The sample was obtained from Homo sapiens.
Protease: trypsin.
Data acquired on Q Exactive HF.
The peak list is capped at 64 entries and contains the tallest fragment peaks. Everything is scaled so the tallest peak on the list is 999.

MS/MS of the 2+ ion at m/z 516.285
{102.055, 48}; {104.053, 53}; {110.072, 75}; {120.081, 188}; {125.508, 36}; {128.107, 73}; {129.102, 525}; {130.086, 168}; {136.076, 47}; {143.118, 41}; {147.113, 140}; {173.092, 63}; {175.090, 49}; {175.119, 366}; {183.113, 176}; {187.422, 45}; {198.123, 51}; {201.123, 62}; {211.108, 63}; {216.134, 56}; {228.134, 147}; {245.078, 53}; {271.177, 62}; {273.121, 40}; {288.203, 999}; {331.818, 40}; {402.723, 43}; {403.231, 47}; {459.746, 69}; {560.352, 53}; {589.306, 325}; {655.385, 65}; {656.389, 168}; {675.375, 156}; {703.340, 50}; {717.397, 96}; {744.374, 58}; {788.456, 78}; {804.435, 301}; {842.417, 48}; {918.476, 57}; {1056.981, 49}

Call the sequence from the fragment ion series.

The precursor ion (m/z 516.285, charge 2+) has a neutral mass of 1030.555 Da.

y ions read from the C-terminal end; the starting point is water plus a proton (19.018):
y1 175.119: +156.101 = R
y2 288.203: +113.084 = L/I
y3 403.231: +115.028 = D
y4 589.306: +186.075 = W
y5 717.397: +128.091 = K
y6 804.435: +87.038 = S
y7 918.476: +114.041 = N
Taking the last y ion from MH+ leaves 113.09 = L/I

b ladder (N-terminus first), start = proton (1.007):
b2 228.134: +227.127 = a mass that would fit A + R, or L/I + N, or Q + V
b? 744.374: +516.240 = an unassigned stretch
Remaining mass between the last b ion and MH+ - H2O: 269.18 = a mass that would fit L/I + R

The peptide in the match is LNSKWDLR, at 1030.556 Da by calculation. These steps cannot tell L from I.

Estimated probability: 99%
Fragment assignments: y1 175.119, internal SK-H2O 198.123, b2-NH3 211.108, internal SK 216.134, b2 228.134, y2-NH3 271.177, y2 288.203, y6++ 402.723, y3 403.231, y7++ 459.746, y4 589.306, y5 717.397, b6 744.374, y6 804.435, y7 918.476